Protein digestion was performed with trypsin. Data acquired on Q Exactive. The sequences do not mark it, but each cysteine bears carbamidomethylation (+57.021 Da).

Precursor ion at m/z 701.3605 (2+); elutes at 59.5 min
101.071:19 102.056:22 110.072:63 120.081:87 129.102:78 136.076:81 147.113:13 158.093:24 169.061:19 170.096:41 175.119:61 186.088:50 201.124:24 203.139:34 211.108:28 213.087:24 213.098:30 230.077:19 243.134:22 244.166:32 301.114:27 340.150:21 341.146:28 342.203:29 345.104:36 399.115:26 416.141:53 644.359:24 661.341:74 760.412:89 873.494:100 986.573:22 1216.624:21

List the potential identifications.
ANDDIIVSWVNR, very high, 99%

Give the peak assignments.
- a2, 158.09
- b2-NH3, 169.06
- y1, 175.12
- b2, 186.09
- int(ND), 230.08
- b3, 301.11
- int(DII), 342.20
- int(NDD), 345.10
- b4-NH3, 399.12
- b4, 416.14
- y5, 661.34
- y6, 760.41
- y7, 873.49
- y8, 986.57
- y10, 1216.62

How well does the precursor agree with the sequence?
theoretical_mz=701.3597; error=+1.2 ppm.

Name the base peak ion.
The ion y7 gives the peak at m/z 873.494; it corresponds to the last 7 residues (IVSWVNR), charge 1+.